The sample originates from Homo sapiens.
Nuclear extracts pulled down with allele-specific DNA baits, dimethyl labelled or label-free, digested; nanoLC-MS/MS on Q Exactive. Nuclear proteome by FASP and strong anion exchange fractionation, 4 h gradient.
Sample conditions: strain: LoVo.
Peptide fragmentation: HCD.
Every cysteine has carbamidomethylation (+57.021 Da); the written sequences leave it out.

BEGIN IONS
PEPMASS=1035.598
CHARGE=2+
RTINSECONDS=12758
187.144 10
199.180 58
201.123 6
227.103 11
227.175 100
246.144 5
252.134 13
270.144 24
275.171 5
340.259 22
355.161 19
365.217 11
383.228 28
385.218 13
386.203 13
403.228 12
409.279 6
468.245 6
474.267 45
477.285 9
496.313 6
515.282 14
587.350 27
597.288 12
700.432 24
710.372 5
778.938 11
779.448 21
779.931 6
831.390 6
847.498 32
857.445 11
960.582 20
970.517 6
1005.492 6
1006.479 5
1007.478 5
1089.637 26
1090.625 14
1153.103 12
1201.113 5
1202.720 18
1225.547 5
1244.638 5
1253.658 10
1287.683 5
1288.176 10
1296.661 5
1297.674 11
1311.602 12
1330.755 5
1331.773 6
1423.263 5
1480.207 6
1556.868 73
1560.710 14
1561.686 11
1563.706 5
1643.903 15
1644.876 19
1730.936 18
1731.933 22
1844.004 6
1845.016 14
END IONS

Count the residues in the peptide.
18 residues long.

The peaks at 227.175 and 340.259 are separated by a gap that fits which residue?
Taking the difference yields 113.084, in agreement with leucine or isoleucine (L/I), residue mass 113.084.

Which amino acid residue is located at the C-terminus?
K, lysine.

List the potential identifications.
IILSSPEQLELFLLAQQK
Confidence in the match: very strong
Alternatives: none in contention

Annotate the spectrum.
227.175: b2+ | 1556.868: y13+ | 199.180: a2+ | 474.267: y4+ | 847.498: y7+ | 587.350: y5+ | 1089.637: y9+ | 700.432: y6+ | 1731.933: y15+ M+1 | 340.259: b3+ | 960.582: y8+ | 355.161: int. PEQ | 1202.720: y10+ | 1730.936: y15+ | 1643.903: y14+ | 385.218: y3-H2O+ | 386.203: y3-NH3+ | 597.288: int. PEQLE | 403.228: y3+ | 227.103: int. PE | 778.938: y13++ | 857.445: y15-NH3++ | 468.245: int. PEQL | 1844.004: y16+ | 496.313: b5-H2O+ | 201.123: int. LS | 409.279: b4-H2O+ | 1330.755: y11+ | 275.171: y2+ | 710.372: int. PEQLEL